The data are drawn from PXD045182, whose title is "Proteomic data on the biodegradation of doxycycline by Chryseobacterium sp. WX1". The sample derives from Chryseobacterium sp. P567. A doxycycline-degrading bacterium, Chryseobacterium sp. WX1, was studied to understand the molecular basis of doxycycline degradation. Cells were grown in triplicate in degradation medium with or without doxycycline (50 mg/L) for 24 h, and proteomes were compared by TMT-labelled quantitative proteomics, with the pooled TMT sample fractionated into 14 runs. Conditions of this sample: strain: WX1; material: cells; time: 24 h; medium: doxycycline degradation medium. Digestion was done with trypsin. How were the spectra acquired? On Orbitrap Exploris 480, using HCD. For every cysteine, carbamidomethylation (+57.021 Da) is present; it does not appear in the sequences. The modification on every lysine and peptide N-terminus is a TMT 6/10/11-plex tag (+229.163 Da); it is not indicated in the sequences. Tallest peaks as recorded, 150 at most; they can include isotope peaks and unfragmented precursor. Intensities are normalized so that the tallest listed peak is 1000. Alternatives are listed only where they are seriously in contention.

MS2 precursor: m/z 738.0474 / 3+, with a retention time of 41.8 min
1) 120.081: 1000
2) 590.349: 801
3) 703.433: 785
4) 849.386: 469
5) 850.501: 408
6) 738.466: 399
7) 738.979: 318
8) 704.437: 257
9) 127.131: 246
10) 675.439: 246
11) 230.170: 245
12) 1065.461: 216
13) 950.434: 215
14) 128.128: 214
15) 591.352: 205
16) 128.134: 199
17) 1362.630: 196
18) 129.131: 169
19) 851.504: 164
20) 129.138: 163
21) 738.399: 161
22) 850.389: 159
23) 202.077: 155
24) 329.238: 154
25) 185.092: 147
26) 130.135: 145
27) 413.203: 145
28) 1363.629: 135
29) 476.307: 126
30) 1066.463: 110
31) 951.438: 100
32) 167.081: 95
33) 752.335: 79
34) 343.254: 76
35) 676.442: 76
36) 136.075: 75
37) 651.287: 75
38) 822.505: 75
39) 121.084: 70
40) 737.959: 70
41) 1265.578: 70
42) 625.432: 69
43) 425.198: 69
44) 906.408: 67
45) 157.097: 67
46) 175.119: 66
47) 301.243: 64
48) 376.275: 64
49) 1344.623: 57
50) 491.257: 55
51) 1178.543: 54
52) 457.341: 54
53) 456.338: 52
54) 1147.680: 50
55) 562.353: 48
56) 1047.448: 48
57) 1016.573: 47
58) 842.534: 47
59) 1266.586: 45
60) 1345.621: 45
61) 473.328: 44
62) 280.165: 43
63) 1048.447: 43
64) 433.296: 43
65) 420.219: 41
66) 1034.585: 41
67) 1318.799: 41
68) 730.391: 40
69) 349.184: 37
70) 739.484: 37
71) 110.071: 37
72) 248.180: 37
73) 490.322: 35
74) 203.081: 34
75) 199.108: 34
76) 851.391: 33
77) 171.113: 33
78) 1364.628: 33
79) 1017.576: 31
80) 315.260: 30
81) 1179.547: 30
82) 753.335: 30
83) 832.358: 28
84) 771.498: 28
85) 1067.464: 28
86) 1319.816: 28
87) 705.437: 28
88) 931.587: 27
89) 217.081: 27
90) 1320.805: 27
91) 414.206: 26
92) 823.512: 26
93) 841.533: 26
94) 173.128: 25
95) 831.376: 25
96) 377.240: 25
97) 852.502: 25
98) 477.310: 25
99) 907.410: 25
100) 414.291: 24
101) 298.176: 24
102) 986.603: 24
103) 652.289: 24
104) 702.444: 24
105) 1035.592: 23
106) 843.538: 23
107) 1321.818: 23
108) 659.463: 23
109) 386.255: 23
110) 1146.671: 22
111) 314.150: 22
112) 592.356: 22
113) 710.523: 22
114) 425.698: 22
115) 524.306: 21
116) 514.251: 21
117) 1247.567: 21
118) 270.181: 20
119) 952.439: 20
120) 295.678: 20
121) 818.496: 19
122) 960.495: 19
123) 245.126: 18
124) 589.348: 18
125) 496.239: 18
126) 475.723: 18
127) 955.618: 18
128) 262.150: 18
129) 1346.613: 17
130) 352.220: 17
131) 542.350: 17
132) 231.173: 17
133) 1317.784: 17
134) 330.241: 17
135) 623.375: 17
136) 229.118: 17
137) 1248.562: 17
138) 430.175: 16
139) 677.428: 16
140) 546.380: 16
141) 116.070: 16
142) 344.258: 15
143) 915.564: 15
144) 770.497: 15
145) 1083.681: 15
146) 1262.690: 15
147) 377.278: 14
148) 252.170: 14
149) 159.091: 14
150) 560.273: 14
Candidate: VFNIFPSIDTPTCAASSR
Posterior probability: 98%
Alternatives: n/a
PTMs: only the fixed ones; Molecular formula: C95[13C]4H155N24[15N]O30S; Matched intensity: 77%; Backbone bonds with an ion: 17 of 17; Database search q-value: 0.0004; Source protein: Thiol peroxidase (tpx, A0A5R9PSB7); Observed mass: 2211.120 Da; Residues whose order the peaks leave open: none
Fragment matches: imm. F (120.081) | imm. F M+1 (121.084) | reporter ion (127.131) | reporter ion (128.128) | reporter ion (128.134) | reporter ion (129.131) | reporter ion (129.138) | reporter ion (130.135) | int(PS-CO) (157.097) | int(PS-H2O) (167.081) | int(TP-CO) (171.113) | y(1) (175.119) | int(PS) (185.092) | int(TP) (199.108) | int(DT) (217.081) | int(ID) (229.118) | intact tag (230.170) | intact tag M+1 (231.173) | y(2)-NH3 (245.126) | y(2) (262.150) | int(PSI-H2O) (280.165) | int(PSI) (298.176) | a(1) (301.243) | b(1) (329.238) | b(1) M+1 (330.241) | y(3) (349.184) | int(PSID) (413.203) | int(PSID) M+1 (414.206) | y(4) (420.219) | y(8) 2+ (425.198) | y(8) 2+ M+1 (425.698) | int(PTCA) (430.175) | y(9) 2+ (475.723) | b(2) (476.307) | b(2) M+1 (477.310) | y(5) (491.257) | int(PSIDT) (514.251) | a(3) (562.353) | b(3) (590.349) | b(3) M+1 (591.352) | b(3) M+2 (592.356) | y(6) (651.287) | y(6) M+1 (652.289) | a(4) (675.439) | a(4) M+1 (676.442) | b(4) (703.433) | b(4) M+1 (704.437) | b(4) M+2 (705.437) | y(7) (752.335) | y(7) M+1 (753.335) | a(5) (822.505) | a(5) M+1 (823.512) | y(8)-H2O (831.376) | y(8)-NH3 (832.358) | y(8) (849.386) | y(8) M+1 (850.389) | b(5) (850.501) | y(8) M+2 (851.391) | b(5) M+1 (851.504) | b(5) M+2 (852.502) | y(9) (950.434) | y(9) M+1 (951.438) | y(9) M+2 (952.439) | b(7)-H2O (1016.573) | b(7)-H2O M+1 (1017.576) | b(7) (1034.585) | b(7) M+1 (1035.592) | y(10)-H2O (1047.448) | y(10)-H2O M+1 (1048.447) | y(10) (1065.461) | y(10) M+1 (1066.463) | y(10) M+2 (1067.464) | b(8) (1147.680) | y(11) (1178.543) | y(11) M+1 (1179.547) | y(12)-H2O (1247.567) | y(12)-H2O M+1 (1248.562) | b(9) (1262.690) | y(12) (1265.578) | y(12) M+1 (1266.586) | y(13)-H2O (1344.623) | y(13)-H2O M+1 (1345.621) | y(13) (1362.630) | y(13) M+1 (1363.629) | y(13) M+2 (1364.628)